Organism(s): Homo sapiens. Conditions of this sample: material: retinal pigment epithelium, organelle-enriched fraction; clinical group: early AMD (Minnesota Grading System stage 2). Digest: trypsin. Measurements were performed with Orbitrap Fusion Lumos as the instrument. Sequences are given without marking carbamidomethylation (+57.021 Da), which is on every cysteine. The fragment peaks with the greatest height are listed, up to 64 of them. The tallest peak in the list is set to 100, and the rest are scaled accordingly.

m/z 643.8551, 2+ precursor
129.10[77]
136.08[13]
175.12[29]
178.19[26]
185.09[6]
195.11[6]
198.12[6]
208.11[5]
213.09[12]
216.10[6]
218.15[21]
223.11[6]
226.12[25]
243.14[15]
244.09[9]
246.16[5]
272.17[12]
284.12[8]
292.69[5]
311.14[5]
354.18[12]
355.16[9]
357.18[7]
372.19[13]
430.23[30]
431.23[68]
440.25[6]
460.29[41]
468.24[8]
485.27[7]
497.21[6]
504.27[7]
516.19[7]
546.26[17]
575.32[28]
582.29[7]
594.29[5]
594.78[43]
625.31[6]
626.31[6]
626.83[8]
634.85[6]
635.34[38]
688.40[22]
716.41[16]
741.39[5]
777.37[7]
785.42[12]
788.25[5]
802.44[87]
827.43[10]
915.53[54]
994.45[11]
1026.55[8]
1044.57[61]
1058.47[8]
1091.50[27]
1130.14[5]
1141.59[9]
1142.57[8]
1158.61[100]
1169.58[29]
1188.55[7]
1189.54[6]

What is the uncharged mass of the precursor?
The m/z less the proton mass (1.00728), all multiplied by 2, is 1285.696 Da.

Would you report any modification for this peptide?
No reportable modification.

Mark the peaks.
175.12 y1, 216.10 internal-NE-CO, 226.12 b2-NH3, 243.14 b2, 244.09 internal-NE, 246.16 y2, 354.18 b3-H2O, 355.16 b3-NH3, 357.18 internal-NEI, 372.19 b3, 460.29 y4, 468.24 b4-NH3, 485.27 b4, 575.32 y5, 582.29 b5-NH3, 634.85 prec-H2O²⁺, 635.34 prec-NH3²⁺, 688.40 y6, 785.42 y7-NH3, 802.44 y7, 827.43 b7, 915.53 y8, 1026.55 y9-H2O, 1044.57 y9, 1141.59 y10-NH3, 1158.61 y10

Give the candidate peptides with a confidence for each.
KNEINIDTLAR
Chance of being right: 0.99

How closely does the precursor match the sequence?
The m/z should be 643.8568 in theory, so the error is -2.6 ppm.

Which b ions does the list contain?
b2, b3, b4 and b7.

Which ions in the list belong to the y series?
y1, y2, y4, y5, y6, y7, y8, y9 and y10.

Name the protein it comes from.
ER membrane protein complex subunit 1 (EMC1, Q8N766), residues 517 to 527.